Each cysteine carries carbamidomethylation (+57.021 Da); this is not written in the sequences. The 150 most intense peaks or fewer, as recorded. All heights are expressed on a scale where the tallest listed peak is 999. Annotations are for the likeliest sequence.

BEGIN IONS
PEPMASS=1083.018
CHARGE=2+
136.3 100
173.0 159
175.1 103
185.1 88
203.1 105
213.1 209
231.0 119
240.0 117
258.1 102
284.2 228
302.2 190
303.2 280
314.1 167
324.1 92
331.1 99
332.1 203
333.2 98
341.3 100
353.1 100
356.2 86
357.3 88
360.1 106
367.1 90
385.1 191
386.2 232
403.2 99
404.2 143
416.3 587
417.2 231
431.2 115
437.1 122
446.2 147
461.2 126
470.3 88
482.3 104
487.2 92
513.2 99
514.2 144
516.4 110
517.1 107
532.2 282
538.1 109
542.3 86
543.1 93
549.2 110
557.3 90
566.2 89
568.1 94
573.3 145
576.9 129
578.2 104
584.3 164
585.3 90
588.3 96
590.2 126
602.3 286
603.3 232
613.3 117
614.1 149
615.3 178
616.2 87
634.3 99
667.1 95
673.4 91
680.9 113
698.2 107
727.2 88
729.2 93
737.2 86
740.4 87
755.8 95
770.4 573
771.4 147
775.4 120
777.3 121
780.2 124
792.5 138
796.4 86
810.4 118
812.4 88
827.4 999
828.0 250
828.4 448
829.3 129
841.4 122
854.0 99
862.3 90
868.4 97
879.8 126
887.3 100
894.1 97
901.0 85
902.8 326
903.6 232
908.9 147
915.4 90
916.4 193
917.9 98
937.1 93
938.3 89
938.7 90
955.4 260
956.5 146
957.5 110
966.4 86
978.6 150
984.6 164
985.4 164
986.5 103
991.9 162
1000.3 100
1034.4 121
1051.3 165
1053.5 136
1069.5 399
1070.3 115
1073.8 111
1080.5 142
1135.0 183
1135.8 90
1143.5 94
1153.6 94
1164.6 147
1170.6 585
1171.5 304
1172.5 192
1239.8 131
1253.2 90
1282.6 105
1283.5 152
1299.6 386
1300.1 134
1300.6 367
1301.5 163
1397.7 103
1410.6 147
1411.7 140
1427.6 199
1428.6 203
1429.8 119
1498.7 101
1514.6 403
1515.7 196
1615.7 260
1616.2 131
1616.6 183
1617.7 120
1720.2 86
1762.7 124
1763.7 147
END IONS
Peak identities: y1 +R = 175.1; y2 +Q = 303.2; y3 +L = 416.3; y4 +W = 602.3; y5 +A = 673.4; y6 +P = 770.4; y7 +G = 827.4; y8 +Q = 955.4; y9 +N = 1069.5; y10 +T = 1170.6; y11 +E = 1299.6; y12 +Q = 1427.6; y13 +S = 1514.6; y14 +T = 1615.7; b2 +AT = 173.0; b3 +E = 302.2; b4 +T = 403.2; y4-H2O = 584.3; y10-NH3 = 1153.6; y11-NH3 = 1282.6; y12-NH3 = 1410.6; b3-H2O = 284.2; b4-H2O = 385.1; b5-H2O = 532.2; y3+i = 417.2; y6+i = 771.4; y8+i = 956.5; y10+i = 1171.5; y12-NH3+i = 1411.7; y12+i = 1428.6; y13+i = 1515.7
Peptide matches:
1. ATETFTSQETNQGPAWLQR (very high, 99%)
PTMs: none | Matched intensity: 36% | Bond coverage: 17 of 18 | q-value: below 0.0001

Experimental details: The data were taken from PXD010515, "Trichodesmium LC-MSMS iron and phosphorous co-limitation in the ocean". The origin of the sample is Trichodesmium erythraeum IMS101. Conditions of this sample: strain: IMS101. Cleavage enzyme: trypsin. Mass spectrometer: Orbitrap Fusion. The fragment scans are low resolution (about ±0.5 m/z).